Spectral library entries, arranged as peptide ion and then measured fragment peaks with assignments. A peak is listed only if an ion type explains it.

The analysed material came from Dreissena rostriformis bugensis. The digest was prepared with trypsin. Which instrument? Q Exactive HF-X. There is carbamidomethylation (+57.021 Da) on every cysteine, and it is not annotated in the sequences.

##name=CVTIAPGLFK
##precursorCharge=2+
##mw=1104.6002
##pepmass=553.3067
m/z | intensidade | atribuição
120.081 | 0.13 | Imm-F
129.102 | 0.05 | y1-H2O
130.086 | 0.02 | y1-NH3
133.043 | 0.13 | a1
141.102 | 0.07 | internal AP-CO
147.113 | 0.05 | y1
155.081 | 0.03 | internal PG
169.097 | 0.07 | internal AP
173.129 | 0.03 | internal VT-CO
187.144 | 0.05 | internal TI-CO
201.123 | 0.04 | internal VT
215.139 | 0.04 | internal TI
226.118 | 0.03 | internal APG
232.111 | 1.00 | a2
260.106 | 0.18 | b2
268.165 | 0.12 | internal PGL
276.170 | 0.02 | y2-H2O
294.181 | 0.14 | y2
339.202 | 0.04 | internal IAPG
343.143 | 0.11 | b3-H2O
361.153 | 0.10 | b3
407.263 | 0.04 | y3
415.235 | 0.07 | internal PGLF
456.229 | 0.02 | b4-H2O
464.288 | 0.04 | y4
561.339 | 0.57 | y5
632.375 | 0.26 | y6
745.462 | 0.05 | y7
846.507 | 0.29 | y8
Probability: 99%